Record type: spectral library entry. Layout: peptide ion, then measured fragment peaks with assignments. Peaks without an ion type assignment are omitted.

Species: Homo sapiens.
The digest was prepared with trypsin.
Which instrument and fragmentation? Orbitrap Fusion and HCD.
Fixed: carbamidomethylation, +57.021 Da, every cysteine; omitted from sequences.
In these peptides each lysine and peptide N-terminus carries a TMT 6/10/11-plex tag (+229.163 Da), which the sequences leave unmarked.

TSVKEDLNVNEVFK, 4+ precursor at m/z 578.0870
120.080; 23 = immonium F / 216.096; 3 = int(NE-CO) /
226.082; 7 = int(NE-H2O) / 230.169; 33 = whole tag /
244.093; 8 = int(NE) / 262.174; 6 = y2++ /
376.274; 43 = y1+ / 418.247; 7 = b2+ /
437.789; 15 = b4++ / 502.312; 11 = b5++ /
523.343; 87 = y2+ / 559.825; 96 = b6++ /
616.366; 26 = b7++ / 622.415; 20 = y3+ /
664.879; 5 = b8-NH3++ / 673.389; 100 = b8++ /
722.920; 13 = b9++ / 751.454; 8 = y4+ /
771.423; 4 = b10-NH3++ / 779.941; 16 = b10++ /
844.466; 7 = b11++ / 865.488; 5 = y5+
Probability: 99%

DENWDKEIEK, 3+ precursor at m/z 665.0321
230.170; 100 = whole tag / 345.197; 38 = b1+ /
376.275; 32 = y1+ / 446.245; 9 = a2+ /
474.236; 17 = b2+ / 487.308; 6 = y2-H2O+ /
505.319; 21 = y2+ / 552.854; 46 = y5++ /
588.284; 17 = b3+ / 618.401; 19 = y3+ /
659.027; 5 = p-H2O+++ / 659.358; 9 = p-NH3+++ /
688.347; 16 = b7++ / 703.407; 5 = y7++ /
744.891; 6 = b8++ / 745.398; 7 = b8++ isotope /
747.449; 13 = y4+ / 760.435; 7 = y8++ /
774.360; 7 = b4+ / 809.414; 9 = b9++ /
824.948; 11 = y9++ / 889.386; 45 = b5+
Probability: 99%

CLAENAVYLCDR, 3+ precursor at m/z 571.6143
133.043; 8 = immonium C(cam) / 136.075; 52 = immonium Y /
158.092; 14 = y1-NH3+ / 175.118; 44 = y1+ /
186.086; 6 = int(NA) / 201.087; 5 = int(AE) /
226.081; 13 = int(EN-H2O) / 230.169; 21 = whole tag /
235.143; 8 = int(VY-CO) / 244.094; 6 = int(EN) /
249.158; 11 = int(YL-CO) / 263.139; 4 = int(VY) /
273.121; 4 = y2-NH3+ / 274.122; 4 = int(LC) /
276.064; 7 = int(CD) / 277.155; 5 = int(YL) /
290.145; 7 = y2+ / 362.205; 7 = a1+ /
390.199; 34 = b1+ / 433.147; 19 = y3-NH3+ /
437.187; 3 = int(YLC) / 450.173; 23 = y3+ /
475.287; 8 = a2+ / 503.284; 45 = b2+ /
546.229; 5 = y4-NH3+ / 546.323; 5 = a3+ /
563.259; 42 = y4+ / 574.321; 56 = b3+ /
675.370; 7 = a4+ / 703.363; 61 = b4+ /
709.302; 6 = y5-NH3+ / 726.321; 100 = y5+ /
789.411; 9 = a5+ / 817.406; 67 = b5+ /
825.388; 27 = y6+ / 860.447; 9 = a6+ /
871.423; 4 = b6-NH3+ / 888.443; 30 = b6+ /
896.425; 6 = y7+ / 1010.461; 3 = y8+
Probability: 99%

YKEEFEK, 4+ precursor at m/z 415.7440
120.080; 100 = immonium F / 230.170; 41 = whole tag /
244.157; 3 = y2-H2O++ / 375.749; 27 = b2++ /
376.276; 59 = y1+ / 393.232; 6 = b1+ /
440.270; 43 = b3++ / 487.306; 21 = y2-H2O+ /
495.788; 4 = b4-H2O++ / 504.791; 56 = b4++ /
578.327; 4 = b5++ / 652.383; 3 = y3+
Probability: 99%